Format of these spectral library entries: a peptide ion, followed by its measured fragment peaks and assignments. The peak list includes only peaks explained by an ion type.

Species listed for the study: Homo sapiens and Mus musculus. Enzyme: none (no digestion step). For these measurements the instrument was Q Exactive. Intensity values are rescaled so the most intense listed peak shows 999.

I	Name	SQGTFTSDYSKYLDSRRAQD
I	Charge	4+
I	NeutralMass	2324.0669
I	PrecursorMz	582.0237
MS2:
120.081 / 352 imm F
131.081 / 46 GT-CO internal
136.076 / 93 imm Y
159.076 / 59 GT internal
199.071 / 47 b2-NH3+
216.097 / 219 b2+
221.128 / 92 TF-CO internal
249.122 / 44 TF internal
273.119 / 48 b3+
562.276 / 47 y9++
568.601 / 55 y14+++
602.287 / 120 y15+++
626.321 / 47 y10++
661.322 / 49 y11-NH3++
669.836 / 42 y11++
732.370 / 608 y6+
742.364 / 44 y12-H2O++
843.888 / 48 y14-NH3++
1110.515 / 48 y19-H2O++
1501.730 / 375 y12+
1616.769 / 304 y13+
1703.793 / 933 y14+
1804.848 / 999 y15+
1951.899 / 598 y16+
2091.956 / 90 y18-H2O+
2109.972 / 270 y18+
Certainty: very high

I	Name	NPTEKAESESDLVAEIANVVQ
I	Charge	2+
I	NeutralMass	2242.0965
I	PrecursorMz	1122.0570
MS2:
147.076 / 245 y1+
186.087 / 70 AN internal
214.119 / 90 NV internal
246.144 / 436 y2+
285.155 / 165 a3+
299.171 / 72 IAN internal
313.186 / 124 NVV internal
314.168 / 99 AEI internal
384.223 / 168 ANVV internal
398.239 / 78 IANV internal
527.282 / 74 PTEKA internal
530.291 / 80 y5+
641.324 / 118 b6+
770.370 / 143 b7+
986.442 / 89 b9+
999.485 / 112 b19++
1073.471 / 80 b10+
1188.507 / 416 b11+
1301.581 / 609 b12+
1400.659 / 735 b13+
1453.682 / 120 b14-H2O+
1471.699 / 516 b14+
1582.712 / 253 b15-H2O+
1600.732 / 999 b15+
1696.795 / 82 b16-NH3+
1713.803 / 426 b16+
1784.846 / 207 b17+
1881.873 / 70 b18-NH3+
1898.893 / 270 b18+
1979.935 / 247 b19-H2O+
1997.950 / 986 b19+
Certainty: very high